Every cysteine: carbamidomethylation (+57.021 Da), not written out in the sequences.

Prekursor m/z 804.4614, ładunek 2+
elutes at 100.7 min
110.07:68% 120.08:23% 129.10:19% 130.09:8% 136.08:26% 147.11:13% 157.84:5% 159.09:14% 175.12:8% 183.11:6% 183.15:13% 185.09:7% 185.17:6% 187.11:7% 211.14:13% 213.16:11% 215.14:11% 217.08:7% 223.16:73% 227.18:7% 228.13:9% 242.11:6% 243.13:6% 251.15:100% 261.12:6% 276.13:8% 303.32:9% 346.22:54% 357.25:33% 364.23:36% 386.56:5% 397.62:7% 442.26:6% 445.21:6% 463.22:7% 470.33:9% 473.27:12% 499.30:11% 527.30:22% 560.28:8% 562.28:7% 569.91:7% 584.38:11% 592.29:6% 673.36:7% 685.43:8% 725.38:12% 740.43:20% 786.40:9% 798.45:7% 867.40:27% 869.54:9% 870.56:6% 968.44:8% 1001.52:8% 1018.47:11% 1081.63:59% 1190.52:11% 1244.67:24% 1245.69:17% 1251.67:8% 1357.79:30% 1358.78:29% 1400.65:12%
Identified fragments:
147.11: y1 +K
357.25: y3 +PL
470.33: y4 +L
584.38: y5 +N
869.54: y8 +IAT
1081.63: y10 +PD
251.15: b2 +HL
364.23: b3 +L
527.30: b4 +Y
1251.67: b11
129.10: y1-H2O
130.09: y1-NH3
346.22: b3-H2O
223.16: a2
499.30: a4
183.15: int. LP-CO
211.14: int. LP
227.18: int. LL
228.13: int. NL
261.12: int. YP
110.07: immonium H
136.08: immonium Y
Top hit: HLLYPDIATNLPLK
Certainty: 99%
Alternative assignments: none
Elemental formula: C76H122N18O20; Error: -0.0 ppm; Cleavages seen: 8 of 13

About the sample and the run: Protein digestion was performed with trypsin. Which fragmentation method? HCD.